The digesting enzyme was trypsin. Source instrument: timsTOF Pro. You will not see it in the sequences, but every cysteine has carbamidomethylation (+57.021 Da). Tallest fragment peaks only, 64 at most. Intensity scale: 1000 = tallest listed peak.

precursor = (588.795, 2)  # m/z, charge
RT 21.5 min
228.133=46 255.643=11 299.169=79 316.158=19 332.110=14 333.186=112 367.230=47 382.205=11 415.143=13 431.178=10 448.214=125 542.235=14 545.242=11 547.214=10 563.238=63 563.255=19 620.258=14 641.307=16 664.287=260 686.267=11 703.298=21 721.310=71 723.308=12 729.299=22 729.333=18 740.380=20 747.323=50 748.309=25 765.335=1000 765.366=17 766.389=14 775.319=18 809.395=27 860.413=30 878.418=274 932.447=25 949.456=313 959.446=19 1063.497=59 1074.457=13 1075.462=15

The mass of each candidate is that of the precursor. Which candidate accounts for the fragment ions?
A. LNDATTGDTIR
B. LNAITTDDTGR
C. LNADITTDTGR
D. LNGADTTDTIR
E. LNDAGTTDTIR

B

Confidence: very high, 99%
Peak labels: 333.19: y3 | 448.21: y4 | 563.24: y5 | 664.29: y6 | 765.34: y7 | 878.42: y8 | 949.46: y9 | 1063.50: y10 | 228.13: b2 | 299.17: b3 | 316.16: y3-NH3 | 747.32: y7-H2O | 748.31: y7-NH3 | 860.41: y8-H2O | 332.11: int. TDD